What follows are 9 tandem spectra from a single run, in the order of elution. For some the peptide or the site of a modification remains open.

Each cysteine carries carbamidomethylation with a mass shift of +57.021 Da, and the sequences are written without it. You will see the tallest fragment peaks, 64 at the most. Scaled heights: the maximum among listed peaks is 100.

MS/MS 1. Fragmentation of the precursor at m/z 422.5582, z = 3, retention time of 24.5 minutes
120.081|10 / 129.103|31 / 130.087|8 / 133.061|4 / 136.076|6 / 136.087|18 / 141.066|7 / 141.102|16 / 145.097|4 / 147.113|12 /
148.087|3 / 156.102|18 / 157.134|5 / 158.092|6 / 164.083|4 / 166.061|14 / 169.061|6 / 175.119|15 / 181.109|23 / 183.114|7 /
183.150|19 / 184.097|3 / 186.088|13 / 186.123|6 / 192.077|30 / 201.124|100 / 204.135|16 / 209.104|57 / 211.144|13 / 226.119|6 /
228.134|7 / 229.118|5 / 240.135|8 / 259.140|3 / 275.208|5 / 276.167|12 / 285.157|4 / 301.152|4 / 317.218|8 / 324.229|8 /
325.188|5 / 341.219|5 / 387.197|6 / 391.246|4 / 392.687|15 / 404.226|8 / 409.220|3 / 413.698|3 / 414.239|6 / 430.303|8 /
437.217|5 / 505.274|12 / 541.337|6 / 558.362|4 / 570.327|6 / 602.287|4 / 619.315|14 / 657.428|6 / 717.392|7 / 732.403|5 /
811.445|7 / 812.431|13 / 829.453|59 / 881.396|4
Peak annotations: 175.119 -> y1, 276.167 -> y2, 404.226 -> y3, 505.274 -> y4, 619.315 -> y5, 732.403 -> y6, 829.453 -> y7, 229.118 -> b2, 437.217 -> b4, 158.092 -> y1-NH3, 259.140 -> y2-NH3, 387.197 -> y3-NH3, 602.287 -> y5-NH3, 811.445 -> y7-H2O, 812.431 -> y7-NH3, 201.124 -> a2, 409.220 -> a4, 325.188 -> int. PIN
Best hit: DIAHPINTQTR - 99%
Backbone bonds with an ion: 8 of 10

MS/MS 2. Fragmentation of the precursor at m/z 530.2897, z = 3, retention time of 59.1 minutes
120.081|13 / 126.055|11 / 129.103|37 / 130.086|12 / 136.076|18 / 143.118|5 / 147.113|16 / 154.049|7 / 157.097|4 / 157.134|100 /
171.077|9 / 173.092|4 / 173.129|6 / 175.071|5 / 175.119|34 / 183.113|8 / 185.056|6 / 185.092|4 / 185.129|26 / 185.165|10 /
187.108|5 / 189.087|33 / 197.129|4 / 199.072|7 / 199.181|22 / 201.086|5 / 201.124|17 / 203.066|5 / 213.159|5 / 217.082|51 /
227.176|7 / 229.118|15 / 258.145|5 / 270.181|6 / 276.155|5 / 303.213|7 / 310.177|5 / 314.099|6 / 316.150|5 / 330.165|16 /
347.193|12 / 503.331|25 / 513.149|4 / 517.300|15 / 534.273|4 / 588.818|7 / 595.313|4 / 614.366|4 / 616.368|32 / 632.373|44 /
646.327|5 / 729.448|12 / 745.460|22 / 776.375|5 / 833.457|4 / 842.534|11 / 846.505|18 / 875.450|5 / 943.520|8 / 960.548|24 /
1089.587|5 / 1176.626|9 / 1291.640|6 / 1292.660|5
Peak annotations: 175.119 -> y1, 303.213 -> y2, 503.331 -> y4, 632.373 -> y5, 745.460 -> y6, 846.505 -> y7, 960.548 -> y8, 1089.587 -> y9, 1176.626 -> y10, 588.818 -> y10^2, 1291.640 -> y11, 646.327 -> y11^2, 185.129 -> b2, 614.366 -> y5-H2O, 943.520 -> y8-NH3, 157.134 -> a2, 173.129 -> int. SI-CO, 175.071 -> int. DS-CO, 183.113 -> int. SI-H2O, 185.056 -> int. DS-H2O, 189.087 -> int. SE-CO, 199.072 -> int. SE-H2O, 199.181 -> int. II-CO, 201.124 -> int. SI, 203.066 -> int. DS, 217.082 -> int. SE, 227.176 -> int. II, 229.118 -> int. ID, 316.150 -> int. IDS, 330.165 -> int. IES
Best hit: AIIDSENTIESIKR - 99%
Backbone bonds with an ion: 11 of 13

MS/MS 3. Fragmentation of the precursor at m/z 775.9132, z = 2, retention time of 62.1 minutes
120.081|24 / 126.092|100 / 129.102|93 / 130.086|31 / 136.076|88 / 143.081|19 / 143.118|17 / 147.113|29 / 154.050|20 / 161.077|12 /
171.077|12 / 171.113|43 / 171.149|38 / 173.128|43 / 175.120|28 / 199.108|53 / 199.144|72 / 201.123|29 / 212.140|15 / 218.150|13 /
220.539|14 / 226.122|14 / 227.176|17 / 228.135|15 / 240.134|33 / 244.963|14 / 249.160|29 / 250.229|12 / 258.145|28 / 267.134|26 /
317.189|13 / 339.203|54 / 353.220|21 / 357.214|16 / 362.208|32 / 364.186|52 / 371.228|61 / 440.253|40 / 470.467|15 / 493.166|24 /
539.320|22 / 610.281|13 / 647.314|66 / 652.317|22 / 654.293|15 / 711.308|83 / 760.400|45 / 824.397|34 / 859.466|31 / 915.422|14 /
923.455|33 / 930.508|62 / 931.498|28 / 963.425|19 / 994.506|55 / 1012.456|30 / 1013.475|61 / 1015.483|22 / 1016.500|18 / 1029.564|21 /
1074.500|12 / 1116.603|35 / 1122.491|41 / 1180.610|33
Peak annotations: 175.120 -> y1, 654.293 -> y6, 711.308 -> y7, 824.397 -> y8, 923.455 -> y9, 994.506 -> y10, 1180.610 -> y12, 201.123 -> b2, 371.228 -> b3, 647.314 -> y7-CH4SO, 760.400 -> y8-CH4SO, 859.466 -> y9-CH4SO, 930.508 -> y10-CH4SO, 1116.603 -> y12-CH4SO, 353.220 -> b3-H2O, 440.253 -> b4-H2O, 539.320 -> b5-H2O, 173.128 -> a2, 240.134 -> int. SVA-H2O, 258.145 -> int. SVA, 339.203 -> int. K[Acetyl]SV-H2O, 357.214 -> int. K[Acetyl]SV, 126.092 -> K(ac)-NH3 immonium, 143.118 -> K(ac) immonium
Best hit: SIK[Acetyl]SVAVLGSGTM[Oxidation]SR - 75%; or [Acetyl]-SIKSVAVLGSGTM[Oxidation]SR - 25%
Localization is not certain.

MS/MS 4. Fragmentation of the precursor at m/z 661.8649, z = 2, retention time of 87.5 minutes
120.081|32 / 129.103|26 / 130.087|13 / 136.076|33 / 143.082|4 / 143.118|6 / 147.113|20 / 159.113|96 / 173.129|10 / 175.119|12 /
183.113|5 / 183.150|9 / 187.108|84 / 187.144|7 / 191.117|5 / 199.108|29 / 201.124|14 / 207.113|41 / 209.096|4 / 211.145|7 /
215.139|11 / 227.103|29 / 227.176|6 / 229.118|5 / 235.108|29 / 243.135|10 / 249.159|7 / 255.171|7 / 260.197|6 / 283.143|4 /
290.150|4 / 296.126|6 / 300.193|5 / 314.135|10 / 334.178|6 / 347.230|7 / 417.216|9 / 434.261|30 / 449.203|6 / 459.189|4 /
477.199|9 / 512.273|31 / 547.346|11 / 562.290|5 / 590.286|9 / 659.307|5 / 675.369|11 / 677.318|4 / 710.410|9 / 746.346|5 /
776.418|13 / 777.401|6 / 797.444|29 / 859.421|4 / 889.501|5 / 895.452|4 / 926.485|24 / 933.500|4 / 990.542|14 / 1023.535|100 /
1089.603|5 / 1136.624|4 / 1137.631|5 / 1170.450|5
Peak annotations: 147.113 -> y1, 260.197 -> y2, 347.230 -> y3, 434.261 -> y4, 547.346 -> y5, 710.410 -> y6, 797.444 -> y7, 926.485 -> y8, 1023.535 -> y9, 512.273 -> y9^2, 1136.624 -> y10, 187.108 -> b2, 300.193 -> b3, 129.103 -> y1-H2O, 130.087 -> y1-NH3, 159.113 -> a2, 173.129 -> int. IS-CO, 183.113 -> int. IS-H2O, 183.150 -> int. IP-CO, 199.108 -> int. PE-CO, 201.124 -> int. IS, 211.145 -> int. IP, 227.103 -> int. PE, 296.126 -> int. PES-H2O, 314.135 -> int. PES, 477.199 -> int. PESY, 590.286 -> int. PESYI, 677.318 -> int. PESYIS, 136.076 -> Y immonium, 1137.631 -> y10 iso1
Best hit: SVIPESYISSLK - 99%
Backbone bonds with an ion: 10 of 11

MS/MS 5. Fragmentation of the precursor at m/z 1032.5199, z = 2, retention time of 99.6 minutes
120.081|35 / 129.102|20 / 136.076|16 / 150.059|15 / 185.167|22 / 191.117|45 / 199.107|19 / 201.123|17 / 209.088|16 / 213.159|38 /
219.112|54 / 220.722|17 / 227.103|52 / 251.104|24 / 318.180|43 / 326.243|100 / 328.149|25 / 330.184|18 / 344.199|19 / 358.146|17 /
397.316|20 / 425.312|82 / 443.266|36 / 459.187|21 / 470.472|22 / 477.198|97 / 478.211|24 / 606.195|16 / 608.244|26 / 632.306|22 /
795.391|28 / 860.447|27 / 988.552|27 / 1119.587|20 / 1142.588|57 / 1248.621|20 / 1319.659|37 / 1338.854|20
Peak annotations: 860.447 -> y8, 1119.587 -> y10, 1248.621 -> y11, 1319.659 -> y12, 219.112 -> b2, 318.180 -> b3, 632.306 -> b7, 191.117 -> a2, 120.081 -> F immonium
Best hit: AFVAGADIAEMKDLTAVEGR - 90%
Backbone bonds with an ion: 7 of 19

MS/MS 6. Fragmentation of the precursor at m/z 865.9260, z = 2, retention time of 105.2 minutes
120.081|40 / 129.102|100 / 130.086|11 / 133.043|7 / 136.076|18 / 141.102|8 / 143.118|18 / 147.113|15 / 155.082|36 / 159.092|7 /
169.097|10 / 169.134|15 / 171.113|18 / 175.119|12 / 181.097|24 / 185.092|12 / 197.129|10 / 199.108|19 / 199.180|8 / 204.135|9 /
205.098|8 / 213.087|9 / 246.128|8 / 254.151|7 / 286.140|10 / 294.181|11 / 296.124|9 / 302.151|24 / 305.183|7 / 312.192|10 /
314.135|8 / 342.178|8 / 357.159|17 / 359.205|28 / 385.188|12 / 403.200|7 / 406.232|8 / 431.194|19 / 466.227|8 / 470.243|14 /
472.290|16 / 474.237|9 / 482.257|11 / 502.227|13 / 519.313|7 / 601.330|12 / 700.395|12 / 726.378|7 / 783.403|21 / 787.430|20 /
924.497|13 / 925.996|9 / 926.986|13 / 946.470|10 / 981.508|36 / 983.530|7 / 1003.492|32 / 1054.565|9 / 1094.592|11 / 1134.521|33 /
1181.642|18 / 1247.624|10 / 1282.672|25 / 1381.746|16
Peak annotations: 147.113 -> y1, 482.257 -> y4, 726.378 -> y6, 783.403 -> y7, 946.470 -> y8, 1003.492 -> y9, 1134.521 -> y10, 1247.624 -> y11, 171.113 -> b2, 286.140 -> b3, 129.102 -> y1-H2O, 130.086 -> y1-NH3, 466.227 -> b5-H2O, 143.118 -> a2, 294.181 -> int. PTI-H2O, 296.124 -> int. DPT-H2O, 302.151 -> int. GPF, 312.192 -> int. PTI, 314.135 -> int. DPT, 403.200 -> int. TIMG, 120.081 -> F immonium, 136.076 -> Y immonium
Best hit: GLDPTIMGYGPFYATK - 99%
Backbone bonds with an ion: 10 of 15

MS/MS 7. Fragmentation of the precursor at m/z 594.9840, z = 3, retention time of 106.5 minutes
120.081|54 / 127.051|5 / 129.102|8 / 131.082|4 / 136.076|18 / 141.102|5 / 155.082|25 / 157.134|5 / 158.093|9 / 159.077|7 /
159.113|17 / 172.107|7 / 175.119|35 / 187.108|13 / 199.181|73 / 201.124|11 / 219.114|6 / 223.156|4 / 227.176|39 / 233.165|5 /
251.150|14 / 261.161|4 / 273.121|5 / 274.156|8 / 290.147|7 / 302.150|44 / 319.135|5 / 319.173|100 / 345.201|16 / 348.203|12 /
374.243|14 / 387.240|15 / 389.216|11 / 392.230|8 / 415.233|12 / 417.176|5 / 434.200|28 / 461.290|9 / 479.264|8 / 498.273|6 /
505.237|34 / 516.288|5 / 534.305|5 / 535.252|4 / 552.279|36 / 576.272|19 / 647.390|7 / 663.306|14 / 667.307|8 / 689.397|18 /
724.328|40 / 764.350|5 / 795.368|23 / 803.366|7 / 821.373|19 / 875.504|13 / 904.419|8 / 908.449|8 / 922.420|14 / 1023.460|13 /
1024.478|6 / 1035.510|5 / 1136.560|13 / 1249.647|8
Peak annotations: 175.119 -> y1, 290.147 -> y2, 389.216 -> y3, 552.279 -> y4, 667.307 -> y5, 724.328 -> y6, 795.368 -> y7, 908.449 -> y8, 1136.560 -> y10, 1249.647 -> y11, 187.108 -> b2, 534.305 -> b5, 647.390 -> b6, 875.504 -> b8, 158.093 -> y1-NH3, 273.121 -> y2-NH3, 535.252 -> y4-NH3, 159.113 -> a2, 348.203 -> int. PLH, 461.290 -> int. PLHL, 479.264 -> int. HLID, 689.397 -> int. PLHLID, 136.076 -> Y immonium
Best hit: VSPLHLIDIAGDYVDR - 99%
Backbone bonds with an ion: 11 of 15

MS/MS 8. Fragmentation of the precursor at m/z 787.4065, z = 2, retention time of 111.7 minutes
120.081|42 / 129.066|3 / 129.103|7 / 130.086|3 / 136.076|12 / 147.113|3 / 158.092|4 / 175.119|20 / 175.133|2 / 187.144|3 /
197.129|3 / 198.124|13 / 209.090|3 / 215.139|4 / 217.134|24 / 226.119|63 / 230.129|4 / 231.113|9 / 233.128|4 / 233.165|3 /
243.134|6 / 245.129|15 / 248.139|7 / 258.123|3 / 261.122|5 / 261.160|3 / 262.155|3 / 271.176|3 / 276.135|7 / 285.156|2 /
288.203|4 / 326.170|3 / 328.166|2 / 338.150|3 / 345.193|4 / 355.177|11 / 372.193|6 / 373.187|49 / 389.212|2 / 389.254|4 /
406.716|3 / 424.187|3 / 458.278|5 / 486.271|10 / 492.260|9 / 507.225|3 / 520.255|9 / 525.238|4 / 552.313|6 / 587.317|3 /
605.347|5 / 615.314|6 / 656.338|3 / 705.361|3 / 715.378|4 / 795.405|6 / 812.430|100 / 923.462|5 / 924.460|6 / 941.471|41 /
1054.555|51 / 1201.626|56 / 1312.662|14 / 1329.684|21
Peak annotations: 175.119 -> y1, 288.203 -> y2, 389.254 -> y3, 552.313 -> y4, 715.378 -> y5, 812.430 -> y6, 406.716 -> y6^2, 941.471 -> y7, 1054.555 -> y8, 1201.626 -> y9, 1329.684 -> y10, 245.129 -> b2, 373.187 -> b3, 520.255 -> b4, 158.092 -> y1-NH3, 271.176 -> y2-NH3, 795.405 -> y6-NH3, 923.462 -> y7-H2O, 1312.662 -> y10-NH3, 656.338 -> y10-H2O^2, 705.361 -> y11-NH3^2, 355.177 -> b3-H2O, 217.134 -> a2, 345.193 -> a3, 492.260 -> a4, 187.144 -> int. TL-CO, 197.129 -> int. TL-H2O, 198.124 -> int. PQ-CO, 215.139 -> int. TL, 226.119 -> int. PQ, 233.128 -> int. PY-CO, 233.165 -> int. FL-CO, 243.134 -> int. LE, 248.139 -> int. QF-CO, 261.122 -> int. PY, 261.160 -> int. FL, 276.135 -> int. QF, 424.187 -> int. PYY, 486.271 -> int. PQFL, 525.238 -> int. PYYT, 615.314 -> int. PQFLE, 120.081 -> F immonium, 136.076 -> Y immonium, 924.460 -> y7-H2O iso1
Best hit: FPQFLEPYYTLR - 99%
Backbone bonds with an ion: 10 of 11

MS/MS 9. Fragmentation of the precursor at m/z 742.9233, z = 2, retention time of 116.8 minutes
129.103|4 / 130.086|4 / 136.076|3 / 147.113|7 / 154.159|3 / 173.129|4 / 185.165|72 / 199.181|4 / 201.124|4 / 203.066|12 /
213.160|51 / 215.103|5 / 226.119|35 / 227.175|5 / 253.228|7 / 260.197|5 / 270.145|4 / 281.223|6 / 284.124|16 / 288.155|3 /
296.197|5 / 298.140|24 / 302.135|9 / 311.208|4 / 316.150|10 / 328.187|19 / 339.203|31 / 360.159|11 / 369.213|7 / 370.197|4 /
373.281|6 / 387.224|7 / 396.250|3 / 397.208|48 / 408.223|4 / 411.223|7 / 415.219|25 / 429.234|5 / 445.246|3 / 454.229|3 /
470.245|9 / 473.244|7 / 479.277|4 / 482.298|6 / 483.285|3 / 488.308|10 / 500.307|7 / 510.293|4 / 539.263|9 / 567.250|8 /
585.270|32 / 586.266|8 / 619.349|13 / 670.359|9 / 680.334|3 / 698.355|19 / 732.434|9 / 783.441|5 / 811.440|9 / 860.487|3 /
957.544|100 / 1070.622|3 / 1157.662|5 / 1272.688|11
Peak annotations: 147.113 -> y1, 260.197 -> y2, 373.281 -> y3, 488.308 -> y4, 619.349 -> y5, 732.434 -> y6, 860.487 -> y7, 957.544 -> y8, 479.277 -> y8^2, 1070.622 -> y9, 1157.662 -> y10, 1272.688 -> y11, 213.160 -> b2, 328.187 -> b3, 415.219 -> b4, 129.103 -> y1-H2O, 130.086 -> y1-NH3, 397.208 -> b4-H2O, 510.293 -> b5-H2O, 185.165 -> a2, 387.224 -> a4, 173.129 -> int. SI-CO, 199.181 -> int. LI-CO, 201.124 -> int. SI, 203.066 -> int. DS, 215.103 -> int. VD, 226.119 -> int. PQ, 227.175 -> int. LI, 284.124 -> int. VDS-H2O, 298.140 -> int. DSI-H2O, 302.135 -> int. VDS, 316.150 -> int. DSI, 339.203 -> int. IPQ, 360.159 -> int. IMD, 470.245 -> int. PQIM, 473.244 -> int. IMDL, 585.270 -> int. PQIMD, 698.355 -> int. PQIMDL
Best hit: IVDSIPQIMDLIK - 99%
Backbone bonds with an ion: 11 of 12

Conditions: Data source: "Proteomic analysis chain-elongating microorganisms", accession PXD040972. A chain-elongating enrichment culture dominated by Clostridium kluyveri was grown in batch bioreactors with ethanol as the only substrate (or with added acetate or butyrate) to test whether the catabolic stoichiometry shifts, for example to direct ethanol-to-hexanoate conversion. Whole-cell shotgun proteomics compared biomass from the inoculum with samples taken at the start of later metabolic phases of the ethanol-only batch, each injected in technical replicate. Sample details: organism: Clostridium kluyveri-dominated enrichment culture; material: cell pellet; medium: mineral medium. Proteolytic enzyme: trypsin. MS2 spectra: HCD, acquired on Q Exactive.